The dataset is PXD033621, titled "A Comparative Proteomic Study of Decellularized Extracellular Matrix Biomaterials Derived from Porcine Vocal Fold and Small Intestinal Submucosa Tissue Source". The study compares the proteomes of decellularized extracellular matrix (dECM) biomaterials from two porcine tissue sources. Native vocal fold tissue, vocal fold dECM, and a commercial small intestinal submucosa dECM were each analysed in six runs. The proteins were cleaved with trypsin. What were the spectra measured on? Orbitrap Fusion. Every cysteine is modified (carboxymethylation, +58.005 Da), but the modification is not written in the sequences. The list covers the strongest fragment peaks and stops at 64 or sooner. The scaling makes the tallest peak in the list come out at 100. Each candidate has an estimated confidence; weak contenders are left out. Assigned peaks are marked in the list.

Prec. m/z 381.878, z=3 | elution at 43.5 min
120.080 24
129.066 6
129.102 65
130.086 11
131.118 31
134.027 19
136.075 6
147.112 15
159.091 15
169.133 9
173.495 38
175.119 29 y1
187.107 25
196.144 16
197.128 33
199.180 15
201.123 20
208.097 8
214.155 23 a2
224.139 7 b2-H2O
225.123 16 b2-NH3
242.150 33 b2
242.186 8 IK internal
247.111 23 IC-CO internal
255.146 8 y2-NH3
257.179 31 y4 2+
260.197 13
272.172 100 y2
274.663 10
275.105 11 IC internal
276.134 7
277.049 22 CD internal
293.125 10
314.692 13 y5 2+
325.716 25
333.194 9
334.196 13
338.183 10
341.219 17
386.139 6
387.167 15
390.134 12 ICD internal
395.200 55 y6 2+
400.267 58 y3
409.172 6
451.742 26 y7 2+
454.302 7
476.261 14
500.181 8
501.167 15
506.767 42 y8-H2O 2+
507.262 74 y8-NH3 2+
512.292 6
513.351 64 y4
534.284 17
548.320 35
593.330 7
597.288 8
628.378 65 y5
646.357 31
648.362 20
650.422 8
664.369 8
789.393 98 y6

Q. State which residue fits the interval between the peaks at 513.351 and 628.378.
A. Delta = 115.027; match: aspartate (D) (residue mass 115.027).

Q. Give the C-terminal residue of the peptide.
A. Residue: arginine (R).

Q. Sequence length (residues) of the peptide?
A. 9 residues long.

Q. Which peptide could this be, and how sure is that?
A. LQICDIKPR
Chance of being right: 99%

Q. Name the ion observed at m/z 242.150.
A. m/z 242.150 corresponds to b2, i.e. the first 2 residues (LQ), charge 1+.